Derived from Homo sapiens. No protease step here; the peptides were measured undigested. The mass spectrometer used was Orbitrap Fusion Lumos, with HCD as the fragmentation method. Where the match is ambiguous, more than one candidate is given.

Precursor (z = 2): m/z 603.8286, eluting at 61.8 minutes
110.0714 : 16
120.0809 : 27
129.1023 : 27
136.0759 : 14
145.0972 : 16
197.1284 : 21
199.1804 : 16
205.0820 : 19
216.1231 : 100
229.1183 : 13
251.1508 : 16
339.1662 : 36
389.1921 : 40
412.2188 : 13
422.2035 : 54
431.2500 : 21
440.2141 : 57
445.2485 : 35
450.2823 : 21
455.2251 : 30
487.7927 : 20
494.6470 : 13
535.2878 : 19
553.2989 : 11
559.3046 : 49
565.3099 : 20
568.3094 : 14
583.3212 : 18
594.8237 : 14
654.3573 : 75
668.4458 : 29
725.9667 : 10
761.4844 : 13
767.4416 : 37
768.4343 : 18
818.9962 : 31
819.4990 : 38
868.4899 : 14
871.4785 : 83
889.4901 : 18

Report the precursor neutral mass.
Evaluating 2 × (m/z − 1.00728) gives 1205.643 Da.

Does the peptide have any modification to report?
Yes, it is modified: cyclisation to pyroglutamate on the N-terminus.

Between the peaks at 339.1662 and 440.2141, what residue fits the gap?
The two peaks differ by 101.0479; this matches threonine (T), residue mass 101.0477.

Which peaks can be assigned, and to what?
110.0714 H immonium, 197.1284 a2, 205.0820 y2, 229.1183 ID internal, 251.1508 HI internal, 339.1662 b3, 412.2188 a4, 422.2035 b4-H2O, 440.2141 b4, 445.2485 b8++, 450.2823 IAKH internal, 455.2251 y4, 535.2878 b5-H2O, 553.2989 b5, 559.3046 b10++, 565.3099 y5-H2O, 583.3212 y5, 594.8237 precursor-H2O++, 654.3573 y6, 767.4416 y7, 868.4899 y8, 871.4785 b8-H2O, 889.4901 b8

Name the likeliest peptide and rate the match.
(pyro)-QLNTIAKHIDA
ID confidence: firm, 99%